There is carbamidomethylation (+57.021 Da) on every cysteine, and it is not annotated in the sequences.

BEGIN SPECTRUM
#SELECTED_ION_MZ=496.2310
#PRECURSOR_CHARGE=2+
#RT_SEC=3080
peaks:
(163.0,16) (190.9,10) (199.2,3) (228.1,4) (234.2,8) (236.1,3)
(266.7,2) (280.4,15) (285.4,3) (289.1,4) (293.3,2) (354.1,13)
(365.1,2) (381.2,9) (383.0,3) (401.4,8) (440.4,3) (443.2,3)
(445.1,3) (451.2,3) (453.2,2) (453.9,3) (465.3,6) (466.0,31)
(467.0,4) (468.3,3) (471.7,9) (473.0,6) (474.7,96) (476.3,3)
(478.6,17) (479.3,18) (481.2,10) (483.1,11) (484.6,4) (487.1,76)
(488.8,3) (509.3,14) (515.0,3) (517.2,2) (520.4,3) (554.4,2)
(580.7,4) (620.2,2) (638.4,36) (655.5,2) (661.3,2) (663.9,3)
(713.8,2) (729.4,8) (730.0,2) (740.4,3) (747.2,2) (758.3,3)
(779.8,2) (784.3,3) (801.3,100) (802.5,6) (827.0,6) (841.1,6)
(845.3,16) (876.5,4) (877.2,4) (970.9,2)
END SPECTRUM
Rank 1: [Carbamyl]-FYEQFSK - 80%
Observed mass: 990.447 Da
Fragment matches: {"163.0": "a(1)", "190.9": "b(1)", "234.2": "y(2)", "354.1": "b(2)", "381.2": "y(3)", "465.3": "b(3)-H2O", "483.1": "b(3)", "487.1": "prec-H2O(2+)", "509.3": "y(4)", "638.4": "y(5)", "740.4": "b(5)-H2O", "758.3": "b(5)", "784.3": "y(6)-NH3", "801.3": "y(6)", "802.5": "y(6)+i", "845.3": "b(6)"}

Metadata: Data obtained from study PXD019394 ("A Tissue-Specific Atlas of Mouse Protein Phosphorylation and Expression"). Species of origin: Mus musculus. Sample conditions: run type: fraction series; material: testis; extract: phosphopeptides, SCX-IMAC enrichment; fraction: 3. The proteins had been digested by trypsin. The mass spectrometer used was LTQ Orbitrap, with CID as the fragmentation method. Fragment m/z values are accurate only to about 0.5.